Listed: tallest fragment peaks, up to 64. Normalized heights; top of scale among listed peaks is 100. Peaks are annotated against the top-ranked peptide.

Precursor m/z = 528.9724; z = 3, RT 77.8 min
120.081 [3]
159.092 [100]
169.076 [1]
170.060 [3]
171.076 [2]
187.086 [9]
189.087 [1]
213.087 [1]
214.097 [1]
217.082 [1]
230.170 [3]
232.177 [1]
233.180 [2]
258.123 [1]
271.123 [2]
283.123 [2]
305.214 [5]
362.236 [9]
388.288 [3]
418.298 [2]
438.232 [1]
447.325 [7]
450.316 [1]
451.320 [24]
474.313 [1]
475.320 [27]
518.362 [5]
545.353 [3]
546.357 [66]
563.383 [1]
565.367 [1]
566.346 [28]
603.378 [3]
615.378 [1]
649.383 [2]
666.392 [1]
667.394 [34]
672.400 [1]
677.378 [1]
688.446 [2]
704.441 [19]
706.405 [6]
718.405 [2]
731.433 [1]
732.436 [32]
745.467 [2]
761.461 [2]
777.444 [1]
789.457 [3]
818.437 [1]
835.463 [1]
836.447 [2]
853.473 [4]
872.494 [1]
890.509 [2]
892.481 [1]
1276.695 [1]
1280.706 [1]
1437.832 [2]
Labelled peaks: y1+ +K[+304.2071] (451.320), y2+ +D (566.346), y3+ +T (667.394), y4+ +W (853.473), b1+ +[+304.2071]-G (362.236), b2+ +I (475.320), b3+ +A (546.357), b4+ +W (732.436), y3-H2O+ (649.383), y4-H2O+ (835.463), y4-NH3+ (836.447), a2+ (447.325), a3+ (518.362), a4+ (704.441), internal TD-CO (189.087), internal TD (217.082), internal AW (258.123), imm. W (159.092), tag ion (305.214)
Interpretation: [+304.2071]-GIAWWTDK[+304.2071] (0.99)
Elemental formula: C63[13C]14H115N13[15N]4O18
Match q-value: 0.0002
Taxon: Rattus norvegicus
Measured neutral mass: 1583.895 Da
Stretches of unproven order: none

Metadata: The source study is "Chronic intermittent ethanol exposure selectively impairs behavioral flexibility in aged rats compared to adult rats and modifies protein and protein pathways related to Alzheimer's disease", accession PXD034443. The biological source of the sample is Rattus norvegicus. Digestion enzyme: trypsin. Acquired on Q Exactive HF.